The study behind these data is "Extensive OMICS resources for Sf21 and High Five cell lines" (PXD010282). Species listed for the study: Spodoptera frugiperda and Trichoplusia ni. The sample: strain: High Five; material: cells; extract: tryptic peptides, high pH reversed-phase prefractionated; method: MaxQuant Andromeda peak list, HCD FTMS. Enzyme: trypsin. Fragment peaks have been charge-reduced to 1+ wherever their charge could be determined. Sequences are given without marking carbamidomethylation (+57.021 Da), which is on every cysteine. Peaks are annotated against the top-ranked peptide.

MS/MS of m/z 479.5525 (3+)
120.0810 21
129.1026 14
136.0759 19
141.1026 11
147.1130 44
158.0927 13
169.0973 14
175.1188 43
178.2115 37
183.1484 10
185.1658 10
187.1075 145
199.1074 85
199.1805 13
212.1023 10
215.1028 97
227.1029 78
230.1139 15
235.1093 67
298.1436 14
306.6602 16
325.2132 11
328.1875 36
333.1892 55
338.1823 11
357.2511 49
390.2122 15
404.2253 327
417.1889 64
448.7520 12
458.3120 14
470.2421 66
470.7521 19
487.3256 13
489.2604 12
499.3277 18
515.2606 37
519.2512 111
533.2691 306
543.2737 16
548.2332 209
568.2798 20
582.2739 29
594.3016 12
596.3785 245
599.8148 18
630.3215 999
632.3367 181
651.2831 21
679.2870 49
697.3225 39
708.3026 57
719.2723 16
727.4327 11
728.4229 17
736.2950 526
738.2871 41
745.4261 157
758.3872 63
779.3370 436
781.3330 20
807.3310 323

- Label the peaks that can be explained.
  y1 +R at 175.1188, y3 +GT at 333.1892, y4 +A at 404.2253, y5 +E at 533.2691, y6 +P at 630.3215, y8 +GA at 758.3872, b3 +RME at 417.1889, b4 +M at 548.2332, b6 +MG at 736.2950, b7 +A at 807.3310, y1-NH3 at 158.0927, y5-H2O at 515.2606, y6-H2O(2+) at 306.6602, b6-NH3 at 719.2723, a6 at 708.3026, a7 at 779.3370, int AP-CO at 141.1026, int AP at 169.0973, int PE-CO at 199.1074, int AGT-H2O at 212.1023, int PE at 227.1029, int AGT at 230.1139

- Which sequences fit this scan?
  RMEMMGAPEAGTR (0.99)

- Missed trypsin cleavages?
  1 in total, after R1.

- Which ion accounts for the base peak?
  Identity of m/z 630.3215: y6 - the last 6 residues (PEAGTR), charge 1+.

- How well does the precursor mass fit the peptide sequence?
  From the calculated m/z, 479.5530, an error of -0.9 ppm follows.